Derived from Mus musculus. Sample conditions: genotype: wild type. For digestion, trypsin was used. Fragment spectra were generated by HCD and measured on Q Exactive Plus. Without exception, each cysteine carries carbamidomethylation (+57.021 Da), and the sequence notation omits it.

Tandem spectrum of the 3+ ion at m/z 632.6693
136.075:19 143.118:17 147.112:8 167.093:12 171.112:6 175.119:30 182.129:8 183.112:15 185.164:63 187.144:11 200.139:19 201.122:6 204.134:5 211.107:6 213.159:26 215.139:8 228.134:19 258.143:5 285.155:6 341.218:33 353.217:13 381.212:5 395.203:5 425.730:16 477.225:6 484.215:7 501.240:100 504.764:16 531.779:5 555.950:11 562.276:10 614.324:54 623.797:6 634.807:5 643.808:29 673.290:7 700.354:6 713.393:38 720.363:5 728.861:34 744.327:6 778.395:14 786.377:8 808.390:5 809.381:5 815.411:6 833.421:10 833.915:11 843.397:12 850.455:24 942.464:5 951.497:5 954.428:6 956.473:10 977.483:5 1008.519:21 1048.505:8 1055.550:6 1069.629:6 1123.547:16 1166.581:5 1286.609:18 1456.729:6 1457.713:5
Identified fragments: imm Y = 136.075, int(GI-CO) = 143.118, int(GI) = 171.112, y1+ = 175.119, a2+ = 185.164, int(VQ-CO) = 200.139, b2+ = 213.159, int(VQ) = 228.134, int(QVG) = 285.155, b3+ = 341.218, int(GTHV) = 395.203, y7++ = 425.730, y4-NH3+ = 484.215, y4+ = 501.240, y9++ = 504.764, y10++ = 562.276, y5+ = 614.324, y11-H2O++ = 634.807, y11++ = 643.808, y12++ = 700.354, y6+ = 713.393, y13++ = 728.861, y14++ = 778.395, y7-NH3+ = 833.421, y15-NH3++ = 833.915, y7+ = 850.455, y8+ = 951.497, y9+ = 1008.519, y10+ = 1123.547, b11-NH3+ = 1166.581, y11+ = 1286.609
Call: LVQVGIYN(+0.98)GTHVIPNDR [0.99]
PTMs: deamidation on N8
Chemical formula: C84H134N24O26
Calculated mass: 1894.9901 Da
Precursor mass error: -2.1 ppm
Share of listed intensity explained: 74%
Backbone bonds with an ion: 13 of 16
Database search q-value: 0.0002
Protein: Glutamate receptor ionotropic, NMDA 1 (Grin1, P35438)
Order not shown by the fragments: L1-V2, P14-D16